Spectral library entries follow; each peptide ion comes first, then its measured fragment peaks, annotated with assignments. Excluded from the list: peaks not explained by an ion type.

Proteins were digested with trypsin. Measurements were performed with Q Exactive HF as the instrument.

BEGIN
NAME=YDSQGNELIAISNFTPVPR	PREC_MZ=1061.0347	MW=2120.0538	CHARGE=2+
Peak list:
[136.075]=13 "imm. Y"
[175.119]=8 "y1+"
[272.171]=23 "y2+"
[468.293]=31 "y4+"
[569.336]=14 "y5+"
[777.262]=9 "b7-NH3+"
[794.285]=9 "b7+"
[830.441]=10 "y7+"
[907.373]=8 "b8+"
[917.479]=65 "y8+"
[1030.565]=38 "y9+"
[1101.599]=100 "y10+"
[1214.678]=50 "y11+"
[1327.768]=33 "y12+"
[1456.798]=13 "y13+"
[1627.881]=16 "y15+"
END
Certainty: 0.99

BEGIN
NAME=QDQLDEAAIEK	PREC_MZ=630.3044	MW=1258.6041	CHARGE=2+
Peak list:
[101.071]=56 "a1+"
[129.102]=55 "y1-H2O+"
[130.086]=33 "y1-NH3+"
[147.112]=48 "y1+"
[226.081]=36 "b2-H2O+"
[227.065]=47 "b2-NH3+"
[244.092]=54 "b2+"
[258.144]=51 "y2-H2O+"
[276.154]=47 "y2+"
[355.124]=86 "b3-NH3+"
[372.150]=22 "b3+"
[387.149]=35 "internal-DEAA"
[389.239]=29 "y3+"
[460.283]=100 "y4+"
[531.315]=29 "y5+"
[660.357]=30 "y6+"
[775.379]=76 "y7+"
[853.363]=33 "b8-H2O+"
[888.468]=35 "y8+"
[1016.515]=23 "y9+"
END
Certainty: 0.90